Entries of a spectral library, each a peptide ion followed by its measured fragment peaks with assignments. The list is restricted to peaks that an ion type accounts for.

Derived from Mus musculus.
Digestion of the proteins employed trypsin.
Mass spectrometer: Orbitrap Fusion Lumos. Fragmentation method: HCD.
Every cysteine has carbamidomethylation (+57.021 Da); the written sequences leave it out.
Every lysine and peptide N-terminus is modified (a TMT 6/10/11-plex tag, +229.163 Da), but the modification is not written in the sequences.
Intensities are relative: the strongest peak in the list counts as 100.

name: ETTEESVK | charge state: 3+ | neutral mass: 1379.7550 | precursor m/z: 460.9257
#mz;Abundance;assignment
230.170;28;whole tag
331.218;6;a1
359.213;18;b1
376.276;100;y1
432.265;4;a2
442.250;5;b2-H2O
475.344;20;y2
533.313;8;a3
543.298;19;b3-H2O
561.308;21;b3
562.376;25;y3
662.356;12;a4
672.339;4;b4-H2O
673.408;3;y4-H2O
690.350;28;b4
691.419;5;y4
791.397;5;a5
819.392;13;b5
888.414;6;b6-H2O
906.424;3;b6
//
Assignment confidence: 0.99

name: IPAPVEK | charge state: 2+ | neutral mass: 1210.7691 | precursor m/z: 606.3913
#mz;Abundance;assignment
141.102;4;internal PA-CO
169.097;4;internal PA
169.133;4;internal PV-CO
197.128;3;internal PV
230.170;98;whole tag
266.150;2;internal PAP
315.259;51;a1
326.171;3;internal PVE
343.254;46;b1
351.224;10;y4(2+)
365.218;2;internal PAPV
376.276;22;y1
440.307;3;b2
483.349;3;a3
487.308;1;y2-H2O
494.262;2;internal PAPVE
505.318;22;y2
511.344;6;b3
604.387;7;y3
679.470;1;a5
701.439;67;y4
707.465;2;b5
772.476;13;y5
836.506;2;b6
851.518;3;y6-H2O
869.529;100;y6
//
Assignment confidence: 0.98

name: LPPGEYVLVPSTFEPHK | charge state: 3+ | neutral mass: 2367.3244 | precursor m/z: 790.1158
#mz;Abundance;assignment
120.081;5;immonium F
136.076;48;immonium Y
167.081;3;internal PS-H2O
185.092;3;internal PS
221.129;3;internal TF-CO
230.170;32;whole tag
235.119;6;internal PH
249.124;3;internal TF
257.171;12;y2(2+)
284.124;3;internal PGE
305.698;11;y3(2+)
315.260;7;a1
343.254;25;b1
376.276;49;y1
381.177;10;internal PPGE
440.307;5;b2
443.748;5;y5(2+)
444.249;5;y5(2+)+i
513.335;23;y2
544.241;15;internal PPGEY
562.251;5;internal PSTFE
586.319;4;y8(2+)
586.821;5;y8(2+)+i
594.382;9;b4
610.387;100;y3
643.309;14;internal PPGEYV
695.430;4;a5
721.419;5;y4-H2O
723.424;87;b5
739.430;8;y4
858.491;7;a6
886.487;83;b6
957.561;8;a7
985.555;40;b7
1074.578;6;y7
1098.638;19;b8
1153.623;9;y8-H2O
1171.630;42;y8
1197.707;7;b9
1198.709;7;b9+i
1270.701;3;y9
1271.702;4;y9+i
//
Assignment confidence: 0.99

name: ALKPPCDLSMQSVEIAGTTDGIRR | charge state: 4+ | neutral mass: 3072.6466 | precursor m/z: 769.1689
#mz;Abundance;assignment
175.119;37;y1
230.170;62;whole tag
251.167;100;y4(2+)
301.208;23;b1
327.214;10;internal GIR
386.279;63;b3(2+)
414.291;27;b2
434.805;13;b4(2+)
470.171;26;internal PPCD
473.758;14;y9(2+)
484.300;14;y4-NH3
501.326;51;y4
530.300;24;y10(2+)
563.347;23;b6(2+)
583.256;15;internal PPCDL
620.860;88;b7(2+)
677.403;45;b8(2+)
711.914;28;b9-H2O(2+)
712.414;29;b9-H2O(2+)+i
720.918;97;b9(2+)
764.919;16;prec-NH3(4+)
765.167;14;prec-NH3(4+)+i
771.550;53;b3
786.439;57;b10(2+)
850.468;55;b11(2+)
857.460;18;y8-H2O
858.446;28;y8-NH3
860.937;11;y16(2+)
861.436;15;y16(2+)+i
875.468;14;y8
884.979;58;b12-H2O(2+)
893.984;45;b12(2+)
917.478;20;y17(2+)
917.981;24;y17(2+)+i
928.497;14;y9-H2O
929.483;33;y9-NH3
943.521;13;b13(2+)
946.507;15;y9
967.179;17;b23(3+)
1008.038;28;b14(2+)
1008.542;51;b14(2+)+i
1042.567;23;y10-NH3
1143.553;20;y21-NH3(2+)
1152.062;23;y21(2+)
1152.562;43;y21(2+)+i
1171.613;19;y11-NH3
//
Assignment confidence: 0.99